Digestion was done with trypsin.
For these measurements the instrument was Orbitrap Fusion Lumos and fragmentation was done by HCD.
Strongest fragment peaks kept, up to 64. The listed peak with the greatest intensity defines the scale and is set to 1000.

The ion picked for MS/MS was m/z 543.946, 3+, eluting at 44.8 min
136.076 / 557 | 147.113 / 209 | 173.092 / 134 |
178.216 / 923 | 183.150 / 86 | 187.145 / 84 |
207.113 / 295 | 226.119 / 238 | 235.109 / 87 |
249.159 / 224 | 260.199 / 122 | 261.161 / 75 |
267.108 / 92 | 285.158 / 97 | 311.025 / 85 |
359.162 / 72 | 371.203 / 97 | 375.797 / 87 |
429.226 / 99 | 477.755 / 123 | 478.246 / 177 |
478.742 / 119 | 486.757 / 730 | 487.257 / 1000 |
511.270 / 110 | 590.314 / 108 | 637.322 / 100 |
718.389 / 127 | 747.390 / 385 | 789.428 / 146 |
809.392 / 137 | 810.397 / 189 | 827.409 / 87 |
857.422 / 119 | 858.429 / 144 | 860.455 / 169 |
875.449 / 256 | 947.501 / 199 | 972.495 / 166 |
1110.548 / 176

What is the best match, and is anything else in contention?
YATALYSAASK(gg)QNK (confidence 98%)

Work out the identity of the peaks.
136.076	imm. Y
147.113	y1
207.113	a2
235.109	b2
261.161	y2
371.203	y3-18
718.389	y5
789.428	y6
860.455	y7
947.501	y8
1110.548	y9

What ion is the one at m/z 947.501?
m/z 947.501 is assigned as y8, that is, the last 8 residues (SAASKQNK), charge 1+.